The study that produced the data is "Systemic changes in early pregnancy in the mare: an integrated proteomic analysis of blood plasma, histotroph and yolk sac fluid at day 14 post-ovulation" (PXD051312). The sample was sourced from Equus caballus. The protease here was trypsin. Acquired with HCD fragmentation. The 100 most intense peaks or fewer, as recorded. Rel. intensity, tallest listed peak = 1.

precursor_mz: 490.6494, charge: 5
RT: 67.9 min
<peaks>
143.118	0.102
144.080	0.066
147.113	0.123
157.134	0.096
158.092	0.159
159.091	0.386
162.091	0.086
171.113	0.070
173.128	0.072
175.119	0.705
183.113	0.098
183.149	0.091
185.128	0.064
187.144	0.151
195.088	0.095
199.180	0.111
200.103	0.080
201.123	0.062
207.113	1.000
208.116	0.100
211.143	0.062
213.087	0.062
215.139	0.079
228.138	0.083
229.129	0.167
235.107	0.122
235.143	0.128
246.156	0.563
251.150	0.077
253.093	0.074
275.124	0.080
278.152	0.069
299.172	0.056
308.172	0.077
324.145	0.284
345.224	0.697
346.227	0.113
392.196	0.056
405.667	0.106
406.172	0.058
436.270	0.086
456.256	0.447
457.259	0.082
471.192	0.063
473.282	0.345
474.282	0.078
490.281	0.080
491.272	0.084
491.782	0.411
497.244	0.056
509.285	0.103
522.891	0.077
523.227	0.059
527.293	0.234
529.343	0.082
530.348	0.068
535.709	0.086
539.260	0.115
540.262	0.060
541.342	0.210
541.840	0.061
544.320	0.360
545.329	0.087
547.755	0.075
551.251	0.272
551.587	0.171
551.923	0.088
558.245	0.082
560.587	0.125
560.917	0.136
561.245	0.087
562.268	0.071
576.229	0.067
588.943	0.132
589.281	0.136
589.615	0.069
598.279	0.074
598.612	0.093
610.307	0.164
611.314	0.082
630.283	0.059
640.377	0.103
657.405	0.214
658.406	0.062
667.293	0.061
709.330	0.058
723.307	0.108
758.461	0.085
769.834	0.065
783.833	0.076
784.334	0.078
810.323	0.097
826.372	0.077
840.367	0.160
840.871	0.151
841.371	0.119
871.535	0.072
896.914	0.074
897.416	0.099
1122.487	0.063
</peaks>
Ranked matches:
* SFWHHDMESSKGHLIIAQVAR	very strong
Modified residues: none
Calculated monoisotopic mass: 2448.2121 Da
Share of listed intensity explained: 65%
Bond coverage: 13 of 20
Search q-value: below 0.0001
Source protein: Biotinidase (BTD, A0A9L0S9N2)
Observed mass: 2448.211 Da
Residues whose order the peaks leave open: S1-F2, W3-H4, H5-D6, S9-H13
Annotation:
VA-CO internal: 143.118
IA-CO internal: 157.134
y1-NH3: 158.092
imm. W: 159.091
VA internal: 171.113
y1: 175.119
IA internal: 185.128
GH internal: 195.088
AQ internal: 200.103
a2: 207.113
a2 isotope: 208.116
y2-NH3: 229.129
b2: 235.107
y2: 246.156
HL internal: 251.150
HD internal: 253.093
HH internal: 275.124
AQV internal: 299.172
GHL internal: 308.172
WH internal: 324.145
y3: 345.224
y3 isotope: 346.227
b6 2+: 405.667
b6 2+ isotope: 406.172
y4-NH3: 456.256
y4-NH3 isotope: 457.259
b7 2+: 471.192
y4: 473.282
y4 isotope: 474.282
b13 3+: 522.891
b13 3+ isotope: 523.227
y5-NH3: 527.293
b8 2+: 535.709
y5: 544.320
b4: 558.245
b14 3+: 560.587
b14 3+ isotope: 560.917
WHHD internal: 576.229
b15 3+: 598.279
b15 3+ isotope: 598.612
y6-NH3: 640.377
y6: 657.405
y6 isotope: 658.406
b13 2+: 783.833
b13 2+ isotope: 784.334
b6: 810.323
b14 2+: 840.367
b14 2+ isotope: 840.871
b14 2+ 2nd isotope: 841.371
b15 2+: 896.914
b15 2+ isotope: 897.416